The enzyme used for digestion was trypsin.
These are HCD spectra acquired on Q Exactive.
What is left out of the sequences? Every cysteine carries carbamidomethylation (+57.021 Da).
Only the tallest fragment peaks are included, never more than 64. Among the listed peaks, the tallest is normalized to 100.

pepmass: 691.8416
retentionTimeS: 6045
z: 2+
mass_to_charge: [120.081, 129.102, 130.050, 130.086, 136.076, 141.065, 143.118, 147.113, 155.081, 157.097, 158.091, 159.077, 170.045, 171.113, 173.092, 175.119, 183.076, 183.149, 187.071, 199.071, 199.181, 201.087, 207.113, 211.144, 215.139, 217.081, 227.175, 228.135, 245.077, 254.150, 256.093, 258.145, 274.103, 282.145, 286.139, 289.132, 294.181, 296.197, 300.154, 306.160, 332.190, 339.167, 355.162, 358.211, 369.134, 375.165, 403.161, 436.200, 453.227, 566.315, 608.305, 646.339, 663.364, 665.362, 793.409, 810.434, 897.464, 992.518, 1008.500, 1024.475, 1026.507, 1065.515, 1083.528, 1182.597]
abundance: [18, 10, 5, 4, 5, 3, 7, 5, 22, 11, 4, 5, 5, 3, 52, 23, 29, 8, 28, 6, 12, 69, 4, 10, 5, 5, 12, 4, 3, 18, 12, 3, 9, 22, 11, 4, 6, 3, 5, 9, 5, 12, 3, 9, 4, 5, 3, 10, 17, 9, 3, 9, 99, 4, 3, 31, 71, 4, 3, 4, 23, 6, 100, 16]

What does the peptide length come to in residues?
Its length is 12 residues.

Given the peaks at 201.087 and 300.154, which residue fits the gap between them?
The difference is 99.067, which corresponds to valine (V), residue mass 99.068.

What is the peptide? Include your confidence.
EAVGESFPIFMR
Confidence: 0.99

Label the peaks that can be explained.
175.119: y1, 306.160: y2, 453.227: y3, 566.315: y4, 663.364: y5, 810.434: y6, 897.464: y7, 1026.507: y8, 1083.528: y9, 1182.597: y10, 201.087: b2, 300.154: b3, 158.091: y1-NH3, 289.132: y2-NH3, 436.200: y3-NH3, 646.339: y5-NH3, 793.409: y6-NH3, 1008.500: y8-H2O, 1065.515: y9-H2O, 183.076: b2-H2O, 282.145: b3-H2O, 339.167: b4-H2O, 173.092: a2, 129.102: internal-VG-CO, 143.118: internal-AV-CO, 157.097: internal-VG, 159.077: internal-GE-CO, 171.113: internal-AV, 183.149: internal-PI-CO, 187.071: internal-GE, 199.071: internal-ES-H2O, 211.144: internal-PI, 217.081: internal-ES, 228.135: internal-AVG, 256.093: internal-GES-H2O, 274.103: internal-GES, 286.139: internal-VGE, 358.211: internal-FPI, 120.081: F immonium

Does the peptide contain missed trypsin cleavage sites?
No, none.